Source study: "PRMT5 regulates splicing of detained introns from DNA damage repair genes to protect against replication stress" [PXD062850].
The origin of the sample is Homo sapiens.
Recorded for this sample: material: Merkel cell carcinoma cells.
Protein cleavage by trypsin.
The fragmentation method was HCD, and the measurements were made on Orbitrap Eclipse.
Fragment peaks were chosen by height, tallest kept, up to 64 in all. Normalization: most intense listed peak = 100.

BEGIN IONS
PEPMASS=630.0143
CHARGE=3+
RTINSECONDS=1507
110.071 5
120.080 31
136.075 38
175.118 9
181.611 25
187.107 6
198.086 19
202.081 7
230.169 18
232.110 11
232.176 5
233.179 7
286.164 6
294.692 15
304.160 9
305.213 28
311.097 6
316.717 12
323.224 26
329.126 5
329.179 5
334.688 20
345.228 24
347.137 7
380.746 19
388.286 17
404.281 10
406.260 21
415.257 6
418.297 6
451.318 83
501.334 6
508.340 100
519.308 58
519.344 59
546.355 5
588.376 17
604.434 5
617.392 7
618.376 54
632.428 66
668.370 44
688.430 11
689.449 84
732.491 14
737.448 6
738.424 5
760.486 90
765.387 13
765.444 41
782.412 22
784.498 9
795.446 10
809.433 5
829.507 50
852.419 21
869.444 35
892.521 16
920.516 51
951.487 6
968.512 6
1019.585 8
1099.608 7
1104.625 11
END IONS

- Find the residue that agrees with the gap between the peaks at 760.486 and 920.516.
  The two peaks differ by 160.030; this matches cysteine (C) with carbamidomethylation, residue mass 160.031.

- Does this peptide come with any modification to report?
  Affirmative: a TMTpro tag on the N-terminus, carbamidomethylation on C6, carbamidomethylation on C10 and a TMTpro tag on K12.

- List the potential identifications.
  #1 (tmtpro)-TLLGAC(cam)VSNC(cam)GK(tmtpro), probability 99%

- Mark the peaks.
  187.11 int VS
202.08 int SN
305.21 tag ion
329.13 int C(cam)VS-H2O
334.69 y3 2+
347.14 int C(cam)VS
406.26 b1
451.32 y1
501.33 b2-H2O
508.34 y2
519.34 b2
604.43 a3
632.43 b3
668.37 y3
689.45 b4
732.49 a5
760.49 b5
765.39 y4-NH3
782.41 y4
852.42 y5-NH3
869.44 y5
892.52 a6
920.52 b6
951.49 y6-NH3
968.51 y6
1019.59 b7